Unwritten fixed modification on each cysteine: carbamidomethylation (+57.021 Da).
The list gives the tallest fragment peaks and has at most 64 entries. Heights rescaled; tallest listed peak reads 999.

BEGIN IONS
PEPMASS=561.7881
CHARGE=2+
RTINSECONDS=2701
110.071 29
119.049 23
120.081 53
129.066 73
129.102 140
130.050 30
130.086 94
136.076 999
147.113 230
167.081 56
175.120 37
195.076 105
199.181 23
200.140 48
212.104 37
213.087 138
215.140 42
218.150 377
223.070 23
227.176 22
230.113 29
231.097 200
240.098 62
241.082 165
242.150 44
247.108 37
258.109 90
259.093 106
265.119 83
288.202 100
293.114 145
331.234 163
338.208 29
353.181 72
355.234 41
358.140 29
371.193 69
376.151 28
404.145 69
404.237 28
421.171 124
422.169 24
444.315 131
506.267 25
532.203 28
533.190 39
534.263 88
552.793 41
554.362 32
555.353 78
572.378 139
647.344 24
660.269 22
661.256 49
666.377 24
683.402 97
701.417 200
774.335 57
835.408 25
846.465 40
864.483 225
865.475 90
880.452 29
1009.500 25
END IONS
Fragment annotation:
147.113,y(1)
331.234,y(3)
444.315,y(4)
865.475,y(7)
130.050,b(1)
258.109,b(2)
421.171,b(3)
129.102,y(1)-18
130.086,y(1)-17
555.353,y(5)-18
240.098,b(2)-18
241.082,b(2)-17
404.145,b(3)-17
532.203,b(4)-18
533.190,b(4)-17
774.335,b(6)-18
230.113,a(2)
231.097,int. EE-28
259.093,int. EE
265.119,int. YE-28
293.114,int. YE
136.076,imm. Y
Rank 1: [Formyl]-TQYEEIALK (likely, 80%) or [Formyl]-TQYEEILAK (unlikely, 5%)
The order of two neighbouring residues is in doubt.

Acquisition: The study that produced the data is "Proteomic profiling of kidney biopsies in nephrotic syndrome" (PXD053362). Species: Homo sapiens. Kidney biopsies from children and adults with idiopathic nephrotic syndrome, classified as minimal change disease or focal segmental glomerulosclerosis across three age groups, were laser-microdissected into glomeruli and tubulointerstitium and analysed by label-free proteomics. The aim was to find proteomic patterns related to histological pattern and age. The sample: material: laser-microdissected kidney biopsy tissue (FFPE); clinical group: idiopathic nephrotic syndrome. The proteins underwent trypsin digestion. Acquired on Orbitrap Exploris 480 with HCD.